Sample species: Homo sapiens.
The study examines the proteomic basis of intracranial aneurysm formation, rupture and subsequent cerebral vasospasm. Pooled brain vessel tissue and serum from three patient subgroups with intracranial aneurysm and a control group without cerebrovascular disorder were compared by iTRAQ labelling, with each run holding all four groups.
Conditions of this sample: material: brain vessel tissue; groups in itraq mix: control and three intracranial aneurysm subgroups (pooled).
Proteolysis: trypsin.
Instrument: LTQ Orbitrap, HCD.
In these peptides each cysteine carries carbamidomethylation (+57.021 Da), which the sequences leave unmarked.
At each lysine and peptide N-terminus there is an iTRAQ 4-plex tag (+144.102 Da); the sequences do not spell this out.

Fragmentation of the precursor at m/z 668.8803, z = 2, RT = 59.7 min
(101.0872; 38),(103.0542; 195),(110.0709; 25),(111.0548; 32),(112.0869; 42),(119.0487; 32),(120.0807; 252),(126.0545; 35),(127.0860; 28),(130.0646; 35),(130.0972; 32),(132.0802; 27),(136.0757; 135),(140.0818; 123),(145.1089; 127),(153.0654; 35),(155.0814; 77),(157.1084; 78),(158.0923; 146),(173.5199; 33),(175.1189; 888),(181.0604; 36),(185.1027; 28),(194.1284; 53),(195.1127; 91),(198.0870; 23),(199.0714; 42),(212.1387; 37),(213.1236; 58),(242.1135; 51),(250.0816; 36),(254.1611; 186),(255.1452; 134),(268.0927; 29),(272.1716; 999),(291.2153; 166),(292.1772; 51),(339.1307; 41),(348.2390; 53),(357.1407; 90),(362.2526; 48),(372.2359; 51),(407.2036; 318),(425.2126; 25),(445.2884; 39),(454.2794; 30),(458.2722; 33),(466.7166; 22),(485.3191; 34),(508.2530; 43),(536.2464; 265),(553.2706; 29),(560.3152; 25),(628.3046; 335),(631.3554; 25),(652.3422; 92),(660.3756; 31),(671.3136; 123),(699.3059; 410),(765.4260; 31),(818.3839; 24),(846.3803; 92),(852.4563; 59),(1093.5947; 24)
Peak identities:
175.12	y1
407.20	y3-18
536.25	y4-17
158.09	y1-17
136.08	immonium Y
145.11	cleaved tag
652.34	y5
157.11	y1-18
852.46	y7
372.24	b2
112.09	immonium R-17
485.32	b3
765.43	y6
660.38	precursor-17^2
553.27	y4
425.21	y3
1093.59	y9
Top hit: VQISLVQYSR
Confidence in the match: 0.90
Next best: n/a
Calculated mass: 1335.7632 Da; Precursor error: -12.8 ppm; Matched intensity: 35%; From protein: Collagen alpha-1(XII) chain (COL12A1, Q99715); Residues: 477-486; Species: Homo sapiens; Observed mass: 1335.746 Da; Order taken from the database: Y8-S9